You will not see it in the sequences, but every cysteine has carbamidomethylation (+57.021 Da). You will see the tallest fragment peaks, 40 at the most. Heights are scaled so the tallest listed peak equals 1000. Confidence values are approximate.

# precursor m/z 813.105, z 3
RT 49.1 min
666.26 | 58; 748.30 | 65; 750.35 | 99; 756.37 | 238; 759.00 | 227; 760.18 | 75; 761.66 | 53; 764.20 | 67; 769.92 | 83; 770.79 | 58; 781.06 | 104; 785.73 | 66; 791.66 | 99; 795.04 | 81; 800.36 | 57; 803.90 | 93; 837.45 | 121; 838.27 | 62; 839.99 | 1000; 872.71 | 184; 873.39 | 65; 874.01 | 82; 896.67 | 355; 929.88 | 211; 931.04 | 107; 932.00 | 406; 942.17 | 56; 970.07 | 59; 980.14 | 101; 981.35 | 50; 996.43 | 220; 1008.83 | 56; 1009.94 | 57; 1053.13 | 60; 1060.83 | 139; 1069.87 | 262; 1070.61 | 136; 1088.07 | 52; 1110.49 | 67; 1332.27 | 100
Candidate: GLQFEALPQFTPELFM[Oxidation]KVTPK - 90%
PTMs: oxidation on M16; Matched intensity: 42%; Cleavages seen: 6 of 20; Protein match: Peptide chain release factor 3 (prfC, A0A2T5IQZ9); Residues: 385-405; Taxon: Trichococcus patagoniensis; Precursor neutral mass: 2436.293 Da; Order not fixed by the main ion series: G1-Q3, Q9-K21
Assignments: y13(2+) = 791.66, y14(2+) +P = 839.99, y15(2+) +L = 896.67, y16(2+) +A = 932.00, y17(2+) +E = 996.43, y18(2+) +F = 1069.87

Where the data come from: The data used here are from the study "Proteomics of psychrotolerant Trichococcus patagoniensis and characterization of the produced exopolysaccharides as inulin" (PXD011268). Sample origin: Trichococcus patagoniensis. Sample conditions: strain: DSM 18806T; material: cells; treatment: growth at 0 °C; extract: French press lysate, in-gel tryptic digest; fraction: gel slice b. Protease: trypsin. The fragmentation method was CID, and the measurements were made on LTQ Orbitrap. The fragment scans are low resolution (about ±0.5 m/z).